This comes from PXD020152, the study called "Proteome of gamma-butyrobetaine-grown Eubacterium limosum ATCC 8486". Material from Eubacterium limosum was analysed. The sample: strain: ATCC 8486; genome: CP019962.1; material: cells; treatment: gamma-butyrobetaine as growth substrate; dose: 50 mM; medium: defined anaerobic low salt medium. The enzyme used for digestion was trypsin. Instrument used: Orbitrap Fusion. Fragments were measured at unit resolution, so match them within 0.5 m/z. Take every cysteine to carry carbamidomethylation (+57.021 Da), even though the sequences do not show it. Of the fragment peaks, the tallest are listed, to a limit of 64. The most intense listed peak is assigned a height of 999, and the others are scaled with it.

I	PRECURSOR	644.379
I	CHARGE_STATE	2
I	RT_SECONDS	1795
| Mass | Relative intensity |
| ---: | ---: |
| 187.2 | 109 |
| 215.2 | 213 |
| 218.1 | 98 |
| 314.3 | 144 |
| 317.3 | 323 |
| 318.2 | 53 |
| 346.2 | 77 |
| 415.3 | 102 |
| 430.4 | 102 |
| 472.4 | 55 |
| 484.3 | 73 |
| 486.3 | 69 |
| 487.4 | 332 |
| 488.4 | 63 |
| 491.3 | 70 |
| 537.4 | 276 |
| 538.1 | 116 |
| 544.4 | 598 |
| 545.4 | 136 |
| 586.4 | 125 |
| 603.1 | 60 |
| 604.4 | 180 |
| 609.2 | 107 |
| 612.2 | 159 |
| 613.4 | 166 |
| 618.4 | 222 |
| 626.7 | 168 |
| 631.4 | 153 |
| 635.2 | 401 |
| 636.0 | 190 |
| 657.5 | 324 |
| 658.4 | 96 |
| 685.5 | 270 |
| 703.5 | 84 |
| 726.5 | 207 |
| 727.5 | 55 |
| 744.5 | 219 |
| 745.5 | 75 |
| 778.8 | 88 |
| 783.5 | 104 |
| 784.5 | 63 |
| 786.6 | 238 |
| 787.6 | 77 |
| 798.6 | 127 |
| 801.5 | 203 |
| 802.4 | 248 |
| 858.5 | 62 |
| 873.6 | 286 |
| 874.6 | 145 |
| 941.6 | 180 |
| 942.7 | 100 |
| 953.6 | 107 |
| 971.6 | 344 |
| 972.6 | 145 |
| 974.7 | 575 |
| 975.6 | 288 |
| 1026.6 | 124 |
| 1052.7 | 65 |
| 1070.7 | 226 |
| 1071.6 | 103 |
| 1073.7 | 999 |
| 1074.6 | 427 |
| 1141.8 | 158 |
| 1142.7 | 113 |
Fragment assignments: 218.1 y2 +AK, 317.3 y3 +V, 430.4 y4 +I, 487.4 y5 +G, 544.4 y6 +G, 657.5 y7 +L, 786.6 y8 +E, 873.6 y9 +S, 974.7 y10 +T, 1073.7 y11 +V, 537.4 y11^2+, 215.2 b2 +TI, 314.3 b3 +V, 415.3 b4 +T, 631.4 b6 +SE, 744.5 b7 +L, 801.5 b8 +G, 858.5 b9 +G, 971.6 b10 +I, 1070.7 b11 +V, 1141.8 b12 +A, 484.3 b5-H2O, 613.4 b6-H2O, 726.5 b7-H2O, 783.5 b8-H2O, 953.6 b10-H2O, 1052.7 b11-H2O, 187.2 a2, 635.2 p-H2O^2+, 488.4 y5 13C, 545.4 y6 13C, 658.4 y7 13C, 727.5 b7-H2O 13C, 745.5 b7 13C, 787.6 y8 13C, 874.6 y9 13C, 972.6 b10 13C, 975.6 y10 13C, 1071.6 b11 13C, 1074.6 y11 13C, 1142.7 b12 13C
Likeliest peptide: TIVTSELGGIVAK
Estimated confidence: 99%
Mods: none
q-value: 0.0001
Observed mass: 1286.743 Da
Order not shown by the fragments: T1-I2